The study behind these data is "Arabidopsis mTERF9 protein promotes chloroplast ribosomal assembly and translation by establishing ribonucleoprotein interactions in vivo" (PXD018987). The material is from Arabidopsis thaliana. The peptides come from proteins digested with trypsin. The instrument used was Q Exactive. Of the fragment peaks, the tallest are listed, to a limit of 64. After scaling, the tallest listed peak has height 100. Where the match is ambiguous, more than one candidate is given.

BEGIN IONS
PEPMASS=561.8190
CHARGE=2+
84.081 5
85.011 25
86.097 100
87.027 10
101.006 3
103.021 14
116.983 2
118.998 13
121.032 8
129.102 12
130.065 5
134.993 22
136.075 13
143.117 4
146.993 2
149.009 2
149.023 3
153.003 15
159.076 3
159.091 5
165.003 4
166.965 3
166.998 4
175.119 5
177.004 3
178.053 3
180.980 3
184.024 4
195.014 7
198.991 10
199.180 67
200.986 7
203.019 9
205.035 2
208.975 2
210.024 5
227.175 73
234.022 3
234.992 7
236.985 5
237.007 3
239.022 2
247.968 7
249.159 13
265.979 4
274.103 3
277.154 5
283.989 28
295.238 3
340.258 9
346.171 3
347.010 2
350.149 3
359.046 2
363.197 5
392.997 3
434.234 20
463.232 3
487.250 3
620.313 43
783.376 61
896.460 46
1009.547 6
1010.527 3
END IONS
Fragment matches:
86.10 → imm(L/I)
227.18 → b2
199.18 → a2
783.38 → y6
896.46 → y7
340.26 → b3
1009.55 → y8
175.12 → y1
Ranked matches:
- ILLFTQMTR, moderate